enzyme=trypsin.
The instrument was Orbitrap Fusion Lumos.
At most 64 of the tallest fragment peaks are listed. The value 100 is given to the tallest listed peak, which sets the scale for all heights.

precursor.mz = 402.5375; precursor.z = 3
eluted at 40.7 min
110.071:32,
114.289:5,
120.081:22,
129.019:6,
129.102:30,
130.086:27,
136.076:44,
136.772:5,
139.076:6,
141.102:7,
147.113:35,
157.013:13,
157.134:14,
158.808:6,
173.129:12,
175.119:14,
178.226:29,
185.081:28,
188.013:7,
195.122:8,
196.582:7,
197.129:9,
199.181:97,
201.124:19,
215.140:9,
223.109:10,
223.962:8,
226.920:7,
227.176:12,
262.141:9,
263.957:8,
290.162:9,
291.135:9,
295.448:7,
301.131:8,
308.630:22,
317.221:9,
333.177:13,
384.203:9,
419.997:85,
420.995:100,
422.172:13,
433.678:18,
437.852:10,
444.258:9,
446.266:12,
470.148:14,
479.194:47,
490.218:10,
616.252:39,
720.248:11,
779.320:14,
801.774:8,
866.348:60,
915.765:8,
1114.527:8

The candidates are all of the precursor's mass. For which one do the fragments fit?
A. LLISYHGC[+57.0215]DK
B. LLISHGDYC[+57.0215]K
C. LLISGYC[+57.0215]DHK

A

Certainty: confident
Ion assignments: 199.181 is a2, 866.348 is y7, 479.194 is y4, 136.076 is Y immonium, 616.252 is y5, 147.113 is y1, 110.071 is H immonium, 129.102 is y1-H2O, 130.086 is y1-NH3, 308.630 is y5++, 201.124 is internal-IS, 433.678 is y7++, 779.320 is y6, 470.148 is internal-HGC[+57.0215]D, 422.172 is y3, 173.129 is internal-IS-CO, 227.176 is b2, 490.218 is y8++, 262.141 is y2, 301.131 is internal-YH